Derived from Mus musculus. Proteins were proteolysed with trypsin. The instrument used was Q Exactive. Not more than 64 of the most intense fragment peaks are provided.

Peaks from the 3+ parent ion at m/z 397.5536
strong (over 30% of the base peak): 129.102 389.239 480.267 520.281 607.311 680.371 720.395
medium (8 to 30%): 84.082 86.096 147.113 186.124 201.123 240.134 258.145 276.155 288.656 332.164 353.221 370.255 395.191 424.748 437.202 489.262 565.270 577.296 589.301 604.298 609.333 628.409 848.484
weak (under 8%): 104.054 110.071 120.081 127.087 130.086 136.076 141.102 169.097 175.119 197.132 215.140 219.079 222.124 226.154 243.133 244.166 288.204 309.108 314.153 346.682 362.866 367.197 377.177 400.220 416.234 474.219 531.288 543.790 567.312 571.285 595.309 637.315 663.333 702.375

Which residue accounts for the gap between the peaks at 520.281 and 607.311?
They sit 87.030 apart, and that matches serine (S) (residue mass 87.032).

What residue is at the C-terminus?
K, lysine.

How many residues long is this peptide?
10 residues.

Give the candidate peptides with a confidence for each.
NVEKISMLEK
ID confidence: confident, 99%

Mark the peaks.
[(84.082, "imm. K-NH3"), (86.096, "imm. L/I"), (104.054, "imm. M"), (129.102, "y(1)-H2O"), (130.086, "y(1)-NH3"), (147.113, "y(1)"), (186.124, "a(2)"), (201.123, "int(IS)"), (215.140, "int(LE-CO)"), (219.079, "int(SM)"), (243.133, "int(LE)"), (258.145, "y(2)-H2O"), (276.155, "y(2)"), (314.153, "int(ISM-H2O)"), (332.164, "int(ISM)"), (389.239, "y(3)"), (416.234, "y(7)-NH3 2+"), (424.748, "y(7) 2+"), (480.267, "y(8)-H2O 2+"), (520.281, "y(4)"), (567.312, "b(5)-NH3"), (589.301, "y(5)-H2O"), (607.311, "y(5)"), (720.395, "y(6)"), (848.484, "y(7)")]

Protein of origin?
Prothrombin (F2, P19221), residues 434 to 443.

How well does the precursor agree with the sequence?
With a calculated m/z of 397.5532, the error comes to +1.1 ppm.

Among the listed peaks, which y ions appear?
y1, y2, y3, y4, y5, y6 and y7.